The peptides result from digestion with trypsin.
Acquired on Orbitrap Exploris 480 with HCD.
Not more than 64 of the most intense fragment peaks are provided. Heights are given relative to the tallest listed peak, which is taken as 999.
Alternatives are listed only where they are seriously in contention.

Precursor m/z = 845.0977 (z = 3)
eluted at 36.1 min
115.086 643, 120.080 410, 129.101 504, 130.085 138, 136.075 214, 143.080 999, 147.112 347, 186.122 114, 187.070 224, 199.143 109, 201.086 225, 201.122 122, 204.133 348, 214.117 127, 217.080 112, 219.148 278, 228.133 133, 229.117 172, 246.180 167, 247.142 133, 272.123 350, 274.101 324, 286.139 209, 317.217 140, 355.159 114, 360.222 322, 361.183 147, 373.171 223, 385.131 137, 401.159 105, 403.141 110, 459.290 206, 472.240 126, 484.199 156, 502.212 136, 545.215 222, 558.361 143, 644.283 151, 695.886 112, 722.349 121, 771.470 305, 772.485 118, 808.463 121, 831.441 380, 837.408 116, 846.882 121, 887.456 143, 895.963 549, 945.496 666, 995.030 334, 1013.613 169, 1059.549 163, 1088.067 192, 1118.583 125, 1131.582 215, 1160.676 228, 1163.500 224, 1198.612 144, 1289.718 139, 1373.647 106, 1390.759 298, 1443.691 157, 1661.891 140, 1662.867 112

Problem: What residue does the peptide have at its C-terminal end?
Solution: That is lysine (K).

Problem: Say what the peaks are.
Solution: 147.112 -> y1, 246.180 -> y2, 360.222 -> y3, 459.290 -> y4, 558.361 -> y5, 771.470 -> y8, 1013.613 -> y10, 1160.676 -> y11, 1289.718 -> y12, 1390.759 -> y13, 695.886 -> y13^2+, 1661.891 -> y16, 831.441 -> y16^2+, 895.963 -> y17^2+, 945.496 -> y18^2+, 995.030 -> y19^2+, 1059.549 -> y20^2+, 1088.067 -> y21^2+, 1131.582 -> y22^2+, 143.080 -> b2, 272.123 -> b3, 545.215 -> b6, 644.283 -> b7, 129.101 -> y1-H2O, 130.085 -> y1-NH3, 887.456 -> y17-NH3^2+, 115.086 -> a2, 186.122 -> internal-KG, 187.070 -> internal-GE, 199.143 -> internal-VV, 201.086 -> internal-AE, 201.122 -> internal-VT, 214.117 -> internal-VN, 217.080 -> internal-ES, 229.117 -> internal-EV, 274.101 -> internal-ESG, 286.139 -> internal-GEV, 373.171 -> internal-SGEV, 403.141 -> internal-ESGE, 120.080 -> F immonium

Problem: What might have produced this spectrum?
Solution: AAESGEVVEGDVTEFNKGGVVVNVK
Confidence in the match: confident
Next best: none close

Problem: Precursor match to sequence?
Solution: Against the calculated m/z of 845.0975, the error is +0.2 ppm.